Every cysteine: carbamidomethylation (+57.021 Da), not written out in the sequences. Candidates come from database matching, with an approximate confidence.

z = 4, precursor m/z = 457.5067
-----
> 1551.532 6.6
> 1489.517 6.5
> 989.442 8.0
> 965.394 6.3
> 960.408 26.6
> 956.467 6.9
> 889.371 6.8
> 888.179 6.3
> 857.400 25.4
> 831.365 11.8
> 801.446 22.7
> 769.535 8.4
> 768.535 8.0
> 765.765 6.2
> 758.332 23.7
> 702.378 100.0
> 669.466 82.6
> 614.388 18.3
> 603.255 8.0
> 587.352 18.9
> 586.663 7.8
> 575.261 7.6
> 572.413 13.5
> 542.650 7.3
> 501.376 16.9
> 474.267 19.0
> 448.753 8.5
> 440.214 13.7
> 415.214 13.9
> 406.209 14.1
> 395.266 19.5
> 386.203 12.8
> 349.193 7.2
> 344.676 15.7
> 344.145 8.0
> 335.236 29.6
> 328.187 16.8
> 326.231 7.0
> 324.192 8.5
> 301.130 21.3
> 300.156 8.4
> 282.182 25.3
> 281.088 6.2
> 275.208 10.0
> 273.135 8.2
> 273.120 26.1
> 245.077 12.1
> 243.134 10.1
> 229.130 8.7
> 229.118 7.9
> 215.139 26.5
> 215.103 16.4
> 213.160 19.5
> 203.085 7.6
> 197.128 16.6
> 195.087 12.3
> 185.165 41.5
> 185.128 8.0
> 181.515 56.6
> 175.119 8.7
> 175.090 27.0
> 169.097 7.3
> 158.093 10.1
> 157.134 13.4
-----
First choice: AMDRELDEVVPALLKK
How sure: confident, 99%
Runners-up: n/a
Modifications: none
Explained intensity: 30%
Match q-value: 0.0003
Source protein: TOG domain-containing protein (CHLRE_06g278219v5, A0A2K3DP87)
Position in protein: 973-988
Observed mass: 1825.998 Da
Residues whose order the peaks leave open: A1-M2, D3-E5, L6-D7
Marked peaks:
- 175.09: a2
- 203.09: b2
- 275.21: y2
- 282.18: PAL internal
- 328.19: EVV internal
- 335.24: y6++
- 344.15: DEV internal
- 395.27: PALL internal
- 501.38: y4
- 572.41: y5
- 575.26: a5
- 603.26: b5
- 669.47: y6
- 768.54: y7
- 831.37: b7
- 960.41: b8

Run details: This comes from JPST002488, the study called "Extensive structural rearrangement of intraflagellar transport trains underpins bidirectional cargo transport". Organism: Chlamydomonas reinhardtii. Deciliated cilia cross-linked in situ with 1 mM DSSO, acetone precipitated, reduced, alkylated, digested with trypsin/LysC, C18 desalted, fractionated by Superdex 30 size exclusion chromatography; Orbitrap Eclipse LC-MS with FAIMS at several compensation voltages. Digestion protease: trypsin. Instrument = Orbitrap Eclipse.